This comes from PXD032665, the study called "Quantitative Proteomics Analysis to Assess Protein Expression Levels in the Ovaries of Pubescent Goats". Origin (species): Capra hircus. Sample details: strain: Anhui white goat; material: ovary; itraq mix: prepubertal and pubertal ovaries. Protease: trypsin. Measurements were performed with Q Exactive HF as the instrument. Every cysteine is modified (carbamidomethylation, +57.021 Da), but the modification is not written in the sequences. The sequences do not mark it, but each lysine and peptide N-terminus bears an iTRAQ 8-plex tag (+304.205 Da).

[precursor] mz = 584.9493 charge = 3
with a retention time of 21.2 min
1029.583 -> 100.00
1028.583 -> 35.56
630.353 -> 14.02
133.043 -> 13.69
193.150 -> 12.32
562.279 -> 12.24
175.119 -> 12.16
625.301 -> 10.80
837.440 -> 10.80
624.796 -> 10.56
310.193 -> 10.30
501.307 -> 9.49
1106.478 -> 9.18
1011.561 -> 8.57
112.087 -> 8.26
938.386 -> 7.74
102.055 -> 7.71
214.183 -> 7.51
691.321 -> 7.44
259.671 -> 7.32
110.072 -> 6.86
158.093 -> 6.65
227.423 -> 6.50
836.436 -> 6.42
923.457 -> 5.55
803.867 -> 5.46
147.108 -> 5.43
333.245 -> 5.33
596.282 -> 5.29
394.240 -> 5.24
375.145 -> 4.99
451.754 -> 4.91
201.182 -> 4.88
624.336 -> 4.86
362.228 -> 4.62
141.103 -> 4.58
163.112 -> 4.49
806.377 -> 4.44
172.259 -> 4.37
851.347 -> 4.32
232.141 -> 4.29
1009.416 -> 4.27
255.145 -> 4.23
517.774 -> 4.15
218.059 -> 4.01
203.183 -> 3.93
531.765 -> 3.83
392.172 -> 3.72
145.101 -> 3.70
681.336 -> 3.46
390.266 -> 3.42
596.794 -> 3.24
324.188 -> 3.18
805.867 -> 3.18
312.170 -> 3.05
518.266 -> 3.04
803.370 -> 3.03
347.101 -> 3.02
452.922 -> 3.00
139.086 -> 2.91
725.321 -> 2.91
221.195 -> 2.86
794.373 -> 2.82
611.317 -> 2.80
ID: GREPASCEGLCGR
Match confidence: 99%
Formula: C62[13C]7H117N24[15N]O24S2
Theoretical neutral mass: 1751.8350 Da
Precursor error: -5.1 ppm
Measured neutral mass: 1751.826 Da
Peak labels:
630.353 b3-NH3
133.043 immonium C(cam)
562.279 y5
175.119 y1
625.301 b9++ iso1
624.796 b9++
501.307 b2-NH3
1106.478 y10
112.087 immonium R-NH3
938.386 y8
102.055 immonium E
691.321 y6
259.671 b2++
158.093 y1-NH3
596.282 b8++
375.145 y3-NH3
451.754 b6++
362.228 b1
851.347 y7
232.141 y2
1009.416 y9
531.765 b7++
392.172 y3
681.336 b10++
324.188 b3++
347.101 int. CEG